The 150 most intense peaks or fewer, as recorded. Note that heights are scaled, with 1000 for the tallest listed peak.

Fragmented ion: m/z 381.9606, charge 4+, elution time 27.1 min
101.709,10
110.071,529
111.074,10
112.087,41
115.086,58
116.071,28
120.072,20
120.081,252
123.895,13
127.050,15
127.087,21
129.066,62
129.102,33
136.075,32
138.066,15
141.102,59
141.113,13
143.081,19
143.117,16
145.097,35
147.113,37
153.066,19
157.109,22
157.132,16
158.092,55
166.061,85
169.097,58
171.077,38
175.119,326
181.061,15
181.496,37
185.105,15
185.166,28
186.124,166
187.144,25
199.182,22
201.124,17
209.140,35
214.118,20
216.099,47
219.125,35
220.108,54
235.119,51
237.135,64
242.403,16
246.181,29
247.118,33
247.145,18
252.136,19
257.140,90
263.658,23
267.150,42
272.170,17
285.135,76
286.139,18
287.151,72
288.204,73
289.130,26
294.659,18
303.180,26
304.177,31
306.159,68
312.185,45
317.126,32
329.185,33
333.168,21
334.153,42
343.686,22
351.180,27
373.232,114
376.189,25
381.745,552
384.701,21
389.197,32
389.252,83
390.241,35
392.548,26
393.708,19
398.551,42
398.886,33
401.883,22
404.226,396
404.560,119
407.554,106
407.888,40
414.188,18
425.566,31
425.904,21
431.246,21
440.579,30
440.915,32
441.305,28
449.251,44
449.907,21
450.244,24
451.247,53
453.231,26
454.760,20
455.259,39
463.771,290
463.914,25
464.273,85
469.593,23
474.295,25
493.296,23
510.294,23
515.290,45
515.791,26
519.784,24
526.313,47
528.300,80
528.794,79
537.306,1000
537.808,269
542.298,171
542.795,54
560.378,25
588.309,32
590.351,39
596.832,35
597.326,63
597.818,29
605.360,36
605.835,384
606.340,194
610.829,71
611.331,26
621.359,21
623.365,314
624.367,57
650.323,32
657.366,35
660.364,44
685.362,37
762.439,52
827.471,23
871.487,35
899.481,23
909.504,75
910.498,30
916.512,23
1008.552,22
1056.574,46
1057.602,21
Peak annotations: 175.119 -> y1; 288.204 -> y2; 389.252 -> y3; 526.313 -> y4; 263.658 -> y4++; 623.365 -> y5; 312.185 -> y5++; 390.241 -> y6++; 463.771 -> y7++; 537.306 -> y8++; 605.835 -> y9++; 404.226 -> y9+++; 216.099 -> b2; 157.109 -> y1-H2O; 158.092 -> y1-NH3; 186.124 -> y3-H2O++; 605.360 -> y5-H2O; 303.180 -> y5-H2O++; 762.439 -> y6-NH3; 909.504 -> y7-NH3; 455.259 -> y7-NH3++; 1056.574 -> y8-NH3; 528.300 -> y8-H2O++; 528.794 -> y8-NH3++; 596.832 -> y9-H2O++; 597.326 -> y9-NH3++; 209.140 -> VH-CO internal; 214.118 -> NV internal; 235.119 -> PH internal; 237.135 -> VH internal; 257.140 -> HF-CO internal; 285.135 -> HF internal; 304.177 -> FR internal; 351.180 -> NVH internal; 449.251 -> PHTL internal; 451.247 -> FFR internal; 588.309 -> HFFR internal; 110.071 -> immonium H; 112.087 -> immonium R-NH3; 120.081 -> immonium F; 111.074 -> immonium H iso1; 286.139 -> HF internal iso1; 404.560 -> y9+++ iso1; 464.273 -> y7++ iso1; 537.808 -> y8++ iso1; 606.340 -> y9++ iso1; 624.367 -> y5 iso1
Match: TNVHFFRPHTLR, probability 0.99
PTMs: none
Elemental formula: C70H105N23O16
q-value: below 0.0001
Measured neutral mass: 1523.813 Da
Residues whose order the peaks leave open: T1-N2

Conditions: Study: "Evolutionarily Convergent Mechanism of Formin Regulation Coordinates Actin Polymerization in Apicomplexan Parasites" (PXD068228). Material from Toxoplasma gondii ME49 was analysed. Recorded for this sample: strain: ME49; extract: in-gel tryptic digest. Digestion was done with trypsin. The mass spectrometer used for acquisition was Orbitrap Eclipse.